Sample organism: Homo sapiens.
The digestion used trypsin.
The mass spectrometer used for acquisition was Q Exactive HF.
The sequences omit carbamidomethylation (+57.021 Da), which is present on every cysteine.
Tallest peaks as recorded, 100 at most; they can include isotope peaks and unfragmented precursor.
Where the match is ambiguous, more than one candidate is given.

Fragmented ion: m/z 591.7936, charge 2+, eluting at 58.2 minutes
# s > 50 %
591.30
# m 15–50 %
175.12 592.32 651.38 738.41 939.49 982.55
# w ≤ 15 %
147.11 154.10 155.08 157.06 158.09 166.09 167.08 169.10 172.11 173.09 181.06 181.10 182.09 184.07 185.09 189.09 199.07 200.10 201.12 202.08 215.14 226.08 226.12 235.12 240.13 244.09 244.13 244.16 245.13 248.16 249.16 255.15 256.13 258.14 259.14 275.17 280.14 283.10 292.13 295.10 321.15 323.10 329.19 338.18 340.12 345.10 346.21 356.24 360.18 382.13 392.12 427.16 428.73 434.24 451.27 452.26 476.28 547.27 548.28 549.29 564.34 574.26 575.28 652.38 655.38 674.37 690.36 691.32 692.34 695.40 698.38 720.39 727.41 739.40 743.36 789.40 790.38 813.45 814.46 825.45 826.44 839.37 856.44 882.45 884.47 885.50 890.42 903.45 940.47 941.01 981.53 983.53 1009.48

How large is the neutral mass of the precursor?
A neutral mass of 1181.573 Da follows from (m/z − 1.00728) × 2.

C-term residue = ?
Arginine, symbol R.

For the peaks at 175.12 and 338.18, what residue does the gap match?
The residue matching the gap of 163.06 is tyrosine (Y), residue mass 163.06.

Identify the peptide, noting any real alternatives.
ENGGSSSILYR (prob. 0.99)

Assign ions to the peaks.
158.09 = y1-NH3 | 175.12 = y1 | 184.07 = internal GGS-H2O | 202.08 = internal GGS | 226.08 = b2-H2O | 244.09 = b2 | 283.10 = b3-H2O | 321.15 = y2-NH3 | 338.18 = y2 | 340.12 = b4-H2O | 427.16 = b5-H2O | 434.24 = y3-NH3 | 451.27 = y3 | 651.38 = y5 | 738.41 = y6 | 825.45 = y7 | 939.49 = y9

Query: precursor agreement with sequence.
Calc. m/z 591.7911, error +4.2 ppm.

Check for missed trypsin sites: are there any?
None.

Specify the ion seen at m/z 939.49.
That's y9 at m/z 939.49, in other words the last 9 residues (GGSSSILYR), charge 1+.